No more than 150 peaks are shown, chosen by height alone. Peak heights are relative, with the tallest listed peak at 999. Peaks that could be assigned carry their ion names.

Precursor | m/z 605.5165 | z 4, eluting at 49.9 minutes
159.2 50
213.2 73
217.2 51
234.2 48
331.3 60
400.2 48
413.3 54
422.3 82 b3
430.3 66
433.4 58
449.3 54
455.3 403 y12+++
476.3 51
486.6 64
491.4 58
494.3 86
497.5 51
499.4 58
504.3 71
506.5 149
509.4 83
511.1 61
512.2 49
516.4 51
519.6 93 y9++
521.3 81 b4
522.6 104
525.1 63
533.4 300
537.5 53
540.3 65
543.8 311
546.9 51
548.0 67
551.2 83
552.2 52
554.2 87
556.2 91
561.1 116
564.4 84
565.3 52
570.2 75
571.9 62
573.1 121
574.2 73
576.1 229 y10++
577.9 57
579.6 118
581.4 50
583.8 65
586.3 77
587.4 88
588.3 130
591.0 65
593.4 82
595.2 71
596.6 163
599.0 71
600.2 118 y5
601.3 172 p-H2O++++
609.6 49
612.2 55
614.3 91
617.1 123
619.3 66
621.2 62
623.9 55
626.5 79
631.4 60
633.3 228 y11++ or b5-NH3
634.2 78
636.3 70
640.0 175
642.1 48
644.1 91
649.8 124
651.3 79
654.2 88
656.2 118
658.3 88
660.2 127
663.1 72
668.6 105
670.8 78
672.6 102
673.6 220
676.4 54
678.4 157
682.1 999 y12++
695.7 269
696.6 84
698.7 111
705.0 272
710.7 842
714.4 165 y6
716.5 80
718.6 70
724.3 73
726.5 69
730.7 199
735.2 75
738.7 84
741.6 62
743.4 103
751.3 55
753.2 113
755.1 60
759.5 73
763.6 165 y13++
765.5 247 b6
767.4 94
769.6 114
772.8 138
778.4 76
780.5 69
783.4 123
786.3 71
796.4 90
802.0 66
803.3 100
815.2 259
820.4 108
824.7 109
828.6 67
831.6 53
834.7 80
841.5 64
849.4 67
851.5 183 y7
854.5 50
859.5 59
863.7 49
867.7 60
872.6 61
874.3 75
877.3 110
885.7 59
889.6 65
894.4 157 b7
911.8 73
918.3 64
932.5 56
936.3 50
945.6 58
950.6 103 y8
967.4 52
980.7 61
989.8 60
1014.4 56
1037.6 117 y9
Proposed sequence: NFC[Carbamidomethyl]VEDEYPDLSVHNNHMAK - 99%
PTMs: carbamidomethylation on C3
Calculated monoisotopic mass: 2418.0369 Da
Share of listed intensity explained: 22%
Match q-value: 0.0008
From protein: creatine kinase (CKB, A0A6J0V223)
Residues: 13-32
Measured neutral mass: 2418.037 Da
Order not fixed by the main ion series: N1-C3, E5-D6, P9-D10, N16-K20

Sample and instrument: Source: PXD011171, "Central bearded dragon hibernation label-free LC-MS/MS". Taxon: Pogona vitticeps. Protease: trypsin. Note that the instrument was Orbitrap Fusion Lumos. Fragment tolerance: 0.5 m/z.